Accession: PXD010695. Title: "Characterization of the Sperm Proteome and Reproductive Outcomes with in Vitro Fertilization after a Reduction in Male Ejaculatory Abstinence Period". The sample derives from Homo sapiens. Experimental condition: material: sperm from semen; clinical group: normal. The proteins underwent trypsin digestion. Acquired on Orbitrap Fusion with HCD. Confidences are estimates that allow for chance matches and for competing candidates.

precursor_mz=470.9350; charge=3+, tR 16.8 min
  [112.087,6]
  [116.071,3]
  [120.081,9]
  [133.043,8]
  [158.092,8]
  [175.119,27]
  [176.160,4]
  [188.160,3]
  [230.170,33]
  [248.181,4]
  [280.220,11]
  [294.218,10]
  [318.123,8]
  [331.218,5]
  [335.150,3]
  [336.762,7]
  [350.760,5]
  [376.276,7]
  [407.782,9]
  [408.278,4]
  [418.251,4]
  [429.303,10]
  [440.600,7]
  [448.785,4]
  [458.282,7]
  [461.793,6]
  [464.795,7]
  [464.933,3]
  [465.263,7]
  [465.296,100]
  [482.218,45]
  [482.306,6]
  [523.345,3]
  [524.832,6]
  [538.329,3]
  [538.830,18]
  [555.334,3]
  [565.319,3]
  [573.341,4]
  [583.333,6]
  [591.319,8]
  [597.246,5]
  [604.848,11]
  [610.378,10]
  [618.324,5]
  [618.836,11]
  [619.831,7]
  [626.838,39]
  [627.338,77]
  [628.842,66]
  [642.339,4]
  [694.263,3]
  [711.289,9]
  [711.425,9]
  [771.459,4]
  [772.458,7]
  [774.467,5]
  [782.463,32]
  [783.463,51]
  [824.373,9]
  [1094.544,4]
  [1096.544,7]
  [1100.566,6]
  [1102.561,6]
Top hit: (+229.16)-K(+229.16)INDFC(+57.02)R, probability 99%
Theoretical neutral mass: 1409.7855 Da
Intensity explained: 40%
Backbone bonds with an ion: 6 of 6
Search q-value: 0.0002
Identified fragments: [(175.119, "y1"), (335.150, "y2"), (482.218, "y3"), (597.246, "y4"), (711.289, "y5"), (824.373, "y6"), (294.218, "b1²⁺"), (350.760, "b2²⁺"), (407.782, "b3²⁺"), (465.296, "b4²⁺"), (538.830, "b5²⁺"), (158.092, "y1-NH3"), (318.123, "y2-NH3"), (694.263, "y5-NH3"), (464.933, "p-H2O³⁺"), (465.263, "p-NH3³⁺"), (112.087, "imm(R-NH3)"), (120.081, "imm(F)"), (133.043, "imm(C(cam))"), (230.170, "cleaved tag")]